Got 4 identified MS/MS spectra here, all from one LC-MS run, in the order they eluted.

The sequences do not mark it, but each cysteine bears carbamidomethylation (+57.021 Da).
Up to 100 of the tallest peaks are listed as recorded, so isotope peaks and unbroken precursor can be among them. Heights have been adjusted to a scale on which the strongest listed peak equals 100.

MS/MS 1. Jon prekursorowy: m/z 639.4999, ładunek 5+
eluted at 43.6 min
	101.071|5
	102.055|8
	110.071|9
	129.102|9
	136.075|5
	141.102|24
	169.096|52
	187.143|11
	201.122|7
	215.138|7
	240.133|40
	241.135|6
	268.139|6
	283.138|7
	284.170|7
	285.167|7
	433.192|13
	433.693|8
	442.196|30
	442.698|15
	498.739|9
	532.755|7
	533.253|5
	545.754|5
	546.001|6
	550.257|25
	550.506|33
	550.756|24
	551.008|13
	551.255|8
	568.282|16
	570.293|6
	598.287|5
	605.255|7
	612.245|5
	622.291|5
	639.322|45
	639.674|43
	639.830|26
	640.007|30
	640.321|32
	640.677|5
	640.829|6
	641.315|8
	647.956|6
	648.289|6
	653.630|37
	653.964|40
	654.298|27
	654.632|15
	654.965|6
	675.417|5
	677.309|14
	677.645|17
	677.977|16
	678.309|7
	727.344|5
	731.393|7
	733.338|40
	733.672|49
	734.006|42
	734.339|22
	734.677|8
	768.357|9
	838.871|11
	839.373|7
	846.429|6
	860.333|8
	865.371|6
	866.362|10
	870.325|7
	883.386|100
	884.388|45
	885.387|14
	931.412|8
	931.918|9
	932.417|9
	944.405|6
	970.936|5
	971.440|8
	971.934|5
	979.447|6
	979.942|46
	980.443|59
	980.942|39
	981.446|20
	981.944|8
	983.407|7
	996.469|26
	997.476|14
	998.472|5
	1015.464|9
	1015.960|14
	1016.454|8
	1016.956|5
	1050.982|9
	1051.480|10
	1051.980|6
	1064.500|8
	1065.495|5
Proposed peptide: QRPADAEDLPAAPGQSIDKSYLCCEHHK, 0.99
PTMs: only the fixed ones
Mass error: -2.7 ppm
Bonds covered: 13 of 27
Interpreted peaks: 284.170 is y2+, 870.325 is y6+, 983.407 is y7+, 838.871 is y13++, 931.412 is y15++, 979.942 is y16++, 653.630 is y16+++, 1015.464 is y17++, 677.309 is y17+++, 1050.982 is y18++, 733.338 is y19+++, 285.167 is b2+, 568.282 is b5+, 768.357 is b7+, 883.386 is b8+, 442.196 is b8++, 996.469 is b9+, 498.739 is b9++, 129.102 is y1-H2O+, 970.936 is y16-H2O++, 971.440 is y16-NH3++, 268.139 is b2-NH3+, 622.291 is b6-NH3+, 865.371 is b8-H2O+, 866.362 is b8-NH3+, 433.192 is b8-H2O++, 979.447 is b9-NH3+, 101.071 is a1+, 141.102 is int. PA-CO, 169.096 is int. PA, 201.122 is int. SI, 240.133 is int. PAA, 283.138 is int. PGQ, 102.055 is imm. E, 110.071 is imm. H, 136.075 is imm. Y, 241.135 is int. PAA M+1, 433.693 is b8-H2O++ M+1, 442.698 is b8++ M+1, 653.964 is y16+++ M+1, 654.298 is y16+++ M+2, 654.632 is y16+++ M+3, 677.645 is y17+++ M+1, 677.977 is y17+++ M+2, 678.309 is y17+++ M+3, 733.672 is y19+++ M+1, 734.006 is y19+++ M+2, 734.339 is y19+++ M+3, 839.373 is y13++ M+1, 884.388 is b8+ M+1, 885.387 is b8+ M+2, 931.918 is y15++ M+1, 932.417 is y15++ M+2, 971.934 is y16-NH3++ M+1, 980.443 is y16++ M+1, 980.942 is y16++ M+2, 981.446 is y16++ M+3, 997.476 is b9+ M+1, 998.472 is b9+ M+2, 1015.960 is y17++ M+1, 1016.454 is y17++ M+2, 1016.956 is y17++ M+3, 1051.480 is y18++ M+1, 1051.980 is y18++ M+2

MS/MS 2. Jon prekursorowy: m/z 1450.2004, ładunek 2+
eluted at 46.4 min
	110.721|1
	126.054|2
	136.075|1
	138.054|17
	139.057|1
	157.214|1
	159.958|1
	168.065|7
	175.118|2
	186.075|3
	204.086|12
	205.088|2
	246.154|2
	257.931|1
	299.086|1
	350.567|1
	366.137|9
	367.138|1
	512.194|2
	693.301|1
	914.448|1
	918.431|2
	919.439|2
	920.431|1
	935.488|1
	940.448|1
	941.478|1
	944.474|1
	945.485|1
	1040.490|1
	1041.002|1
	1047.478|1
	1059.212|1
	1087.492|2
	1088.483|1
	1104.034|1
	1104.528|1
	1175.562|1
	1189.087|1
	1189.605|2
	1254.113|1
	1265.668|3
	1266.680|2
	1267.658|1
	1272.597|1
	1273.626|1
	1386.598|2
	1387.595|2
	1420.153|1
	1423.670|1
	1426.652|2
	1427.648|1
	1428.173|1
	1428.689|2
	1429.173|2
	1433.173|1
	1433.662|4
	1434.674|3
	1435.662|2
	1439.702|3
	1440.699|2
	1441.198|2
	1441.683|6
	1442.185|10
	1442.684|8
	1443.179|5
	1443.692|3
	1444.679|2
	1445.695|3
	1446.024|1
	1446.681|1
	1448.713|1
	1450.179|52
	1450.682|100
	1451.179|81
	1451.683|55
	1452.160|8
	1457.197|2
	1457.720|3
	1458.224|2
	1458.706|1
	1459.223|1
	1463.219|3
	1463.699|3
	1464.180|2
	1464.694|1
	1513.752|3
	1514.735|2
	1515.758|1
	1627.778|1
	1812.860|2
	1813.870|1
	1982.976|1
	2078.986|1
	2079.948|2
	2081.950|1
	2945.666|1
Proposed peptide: TYEEGLKHEANNPQLKEGLQNMEAR, 0.90
PTMs: none
Mass error: -2.3 ppm
Bonds covered: 11 of 24
Interpreted peaks: 175.118 is y1+, 246.154 is y2+, 918.431 is y8+, 1047.478 is y9+, 1175.562 is y10+, 1513.752 is y13+, 1627.778 is y14+, 1812.860 is y16+, 2078.986 is y18+, 1104.034 is y19++, 1189.087 is y21++, 693.301 is b6+, 1087.492 is b9+, 1272.597 is b11+, 1386.598 is b12+, 940.448 is b8-H2O+, 1254.113 is b22-H2O++, 1441.683 is precursor-NH3++, 1450.179 is precursor++, 136.075 is imm. Y, 919.439 is y8+ M+1, 1104.528 is y19++ M+1, 1387.595 is b12+ M+1, 1442.185 is precursor-NH3++ M+1, 1442.684 is precursor-NH3++ M+2, 1443.179 is precursor-NH3++ M+3, 1450.682 is precursor++ M+1, 1451.179 is precursor++ M+2, 1451.683 is precursor++ M+3, 1813.870 is y16+ M+1

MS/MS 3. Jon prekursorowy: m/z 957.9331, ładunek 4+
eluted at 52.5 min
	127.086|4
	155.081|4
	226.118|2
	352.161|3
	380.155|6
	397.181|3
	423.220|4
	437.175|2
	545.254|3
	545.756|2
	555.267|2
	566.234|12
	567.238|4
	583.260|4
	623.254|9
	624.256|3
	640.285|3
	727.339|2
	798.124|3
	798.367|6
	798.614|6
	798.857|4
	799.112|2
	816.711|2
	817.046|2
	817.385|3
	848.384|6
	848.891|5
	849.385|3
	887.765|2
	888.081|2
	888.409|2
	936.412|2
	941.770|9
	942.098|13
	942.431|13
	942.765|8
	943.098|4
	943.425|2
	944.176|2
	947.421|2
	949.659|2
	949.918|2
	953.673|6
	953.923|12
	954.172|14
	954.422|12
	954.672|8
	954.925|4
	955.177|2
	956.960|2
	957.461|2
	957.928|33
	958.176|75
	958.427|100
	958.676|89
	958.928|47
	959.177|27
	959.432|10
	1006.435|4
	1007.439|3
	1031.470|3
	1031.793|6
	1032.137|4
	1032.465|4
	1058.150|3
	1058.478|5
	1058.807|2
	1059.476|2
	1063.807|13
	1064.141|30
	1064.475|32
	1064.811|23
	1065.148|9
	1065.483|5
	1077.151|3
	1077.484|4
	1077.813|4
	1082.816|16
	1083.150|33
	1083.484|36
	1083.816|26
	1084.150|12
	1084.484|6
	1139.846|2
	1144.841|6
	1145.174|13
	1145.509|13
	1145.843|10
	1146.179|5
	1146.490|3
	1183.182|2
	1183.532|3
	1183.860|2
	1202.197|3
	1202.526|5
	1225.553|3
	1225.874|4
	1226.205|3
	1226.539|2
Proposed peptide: GPAGNWGPPGDYPDRGGPPCKPPAPEDEDEAWRQR, 0.99
PTMs: only the fixed ones
Mass error: -2.7 ppm
Bonds covered: 11 of 34
Interpreted peaks: 423.220 is y6++, 545.254 is y8++, 848.384 is y14++, 816.711 is y21+++, 941.770 is y24+++, 1031.470 is y27+++, 1063.807 is y28+++, 1082.816 is y29+++, 1144.841 is y30+++, 1225.553 is y33+++, 155.081 is b2+, 226.118 is b3+, 397.181 is b5+, 583.260 is b6+, 640.285 is b7+, 1006.435 is b11+, 380.155 is b5-NH3+, 566.234 is b6-NH3+, 623.254 is b7-NH3+, 127.086 is a2+, 555.267 is a6+, 953.673 is precursor-NH3++++, 957.928 is precursor++++, 545.756 is y8++ M+1, 567.238 is b6-NH3+ M+1, 624.256 is b7-NH3+ M+1, 817.046 is y21+++ M+1, 817.385 is y21+++ M+2, 848.891 is y14++ M+1, 849.385 is y14++ M+2, 942.098 is y24+++ M+1, 942.431 is y24+++ M+2, 942.765 is y24+++ M+3, 953.923 is precursor-NH3++++ M+1, 954.172 is precursor-NH3++++ M+2, 954.422 is precursor-NH3++++ M+3, 958.176 is precursor++++ M+1, 958.427 is precursor++++ M+2, 958.676 is precursor++++ M+3, 1007.439 is b11+ M+1, 1064.141 is y28+++ M+1, 1064.475 is y28+++ M+2, 1064.811 is y28+++ M+3, 1083.150 is y29+++ M+1, 1083.484 is y29+++ M+2, 1083.816 is y29+++ M+3, 1145.174 is y30+++ M+1, 1145.509 is y30+++ M+2, 1145.843 is y30+++ M+3

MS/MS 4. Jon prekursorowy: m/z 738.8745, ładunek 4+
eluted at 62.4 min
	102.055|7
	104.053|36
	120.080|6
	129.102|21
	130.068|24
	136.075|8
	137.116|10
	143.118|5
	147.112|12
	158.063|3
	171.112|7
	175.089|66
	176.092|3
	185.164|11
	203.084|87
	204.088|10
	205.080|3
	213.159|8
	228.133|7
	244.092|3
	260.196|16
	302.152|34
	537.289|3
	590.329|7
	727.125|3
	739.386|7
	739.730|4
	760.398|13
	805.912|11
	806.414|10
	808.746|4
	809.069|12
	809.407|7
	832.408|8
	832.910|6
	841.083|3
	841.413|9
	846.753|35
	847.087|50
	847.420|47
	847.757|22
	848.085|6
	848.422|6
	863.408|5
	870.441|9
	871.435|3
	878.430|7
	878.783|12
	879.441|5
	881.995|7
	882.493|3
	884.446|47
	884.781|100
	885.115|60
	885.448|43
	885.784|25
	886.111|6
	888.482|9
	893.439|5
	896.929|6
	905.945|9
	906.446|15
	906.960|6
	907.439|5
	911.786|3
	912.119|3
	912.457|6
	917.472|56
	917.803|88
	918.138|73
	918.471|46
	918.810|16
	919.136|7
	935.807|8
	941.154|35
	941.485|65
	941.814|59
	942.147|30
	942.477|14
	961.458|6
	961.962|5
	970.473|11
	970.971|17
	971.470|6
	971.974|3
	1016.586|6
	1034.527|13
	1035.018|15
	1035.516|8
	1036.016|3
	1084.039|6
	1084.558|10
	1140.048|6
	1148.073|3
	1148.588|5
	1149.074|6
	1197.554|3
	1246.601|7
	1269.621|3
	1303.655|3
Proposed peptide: MAVLNEQVKEAEGSSAEYKKEIEELK, 0.99
PTMs: none
Mass error: -3.7 ppm
Bonds covered: 18 of 25
Interpreted peaks: 147.112 is y1+, 260.196 is y2+, 760.398 is y6+, 888.482 is y7+, 1016.586 is y8+, 590.329 is y9++, 805.912 is y14++, 870.441 is y15++, 905.945 is y16++, 970.473 is y17++, 1034.527 is y18++, 1084.039 is y19++, 1148.073 is y20++, 808.746 is y21+++, 1269.621 is y22++, 846.753 is y22+++, 884.446 is y23+++, 917.472 is y24+++, 941.154 is y25+++, 203.084 is b2+, 302.152 is b3+, 129.102 is y1-H2O+, 896.929 is y16-H2O++, 961.458 is y17-H2O++, 175.089 is a2+, 143.118 is int. AV-CO, 171.112 is int. AV, 185.164 is int. VL-CO, 213.159 is int. VL, 228.133 is int. LN, 244.092 is int. NE, 102.055 is imm. E, 104.053 is imm. M, 136.075 is imm. Y, 176.092 is a2+ M+1, 204.088 is b2+ M+1, 806.414 is y14++ M+1, 847.087 is y22+++ M+1, 847.420 is y22+++ M+2, 847.757 is y22+++ M+3, 884.781 is y23+++ M+1, 885.115 is y23+++ M+2, 885.448 is y23+++ M+3, 906.446 is y16++ M+1, 917.803 is y24+++ M+1, 918.138 is y24+++ M+2, 918.471 is y24+++ M+3, 941.485 is y25+++ M+1, 941.814 is y25+++ M+2, 942.147 is y25+++ M+3, 961.962 is y17-H2O++ M+1, 970.971 is y17++ M+1, 971.470 is y17++ M+2, 971.974 is y17++ M+3

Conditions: The sample analysed here came from Homo sapiens. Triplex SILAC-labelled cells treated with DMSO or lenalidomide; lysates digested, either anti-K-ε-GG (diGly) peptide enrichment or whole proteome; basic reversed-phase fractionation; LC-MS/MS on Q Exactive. The sample: extract: whole proteome; method: triplex SILAC (light/medium/heavy), basic reversed-phase fractionation, Q Exactive; silac mix: light lenalidomide 1 uM, medium lenalidomide 10 uM, heavy DMSO; fraction: 20. Protease used: trypsin. Fragmentation was done with HCD.